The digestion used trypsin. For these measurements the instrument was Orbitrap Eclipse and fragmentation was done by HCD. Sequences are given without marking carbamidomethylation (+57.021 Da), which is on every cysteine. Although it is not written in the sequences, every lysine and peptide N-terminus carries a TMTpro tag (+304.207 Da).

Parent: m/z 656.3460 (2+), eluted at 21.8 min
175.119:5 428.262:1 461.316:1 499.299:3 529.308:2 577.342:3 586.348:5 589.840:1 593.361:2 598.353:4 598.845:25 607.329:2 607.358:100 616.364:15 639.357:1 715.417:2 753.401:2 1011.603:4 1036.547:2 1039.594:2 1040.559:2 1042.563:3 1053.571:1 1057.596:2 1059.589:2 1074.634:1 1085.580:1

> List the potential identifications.
RNAS[+79.9663]AGPVR, 99%

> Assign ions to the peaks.
175.119 → y1
428.262 → y4
461.316 → b1
499.299 → y5
607.358 → p-H3PO4^2
639.357 → y7-H3PO4
715.417 → b4-H3PO4
753.401 → y8-H3PO4
1039.594 → b8-H3PO4

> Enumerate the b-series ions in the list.
b1.

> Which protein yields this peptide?
Caspase-7 (Casp7, P97864), residues 41 to 49.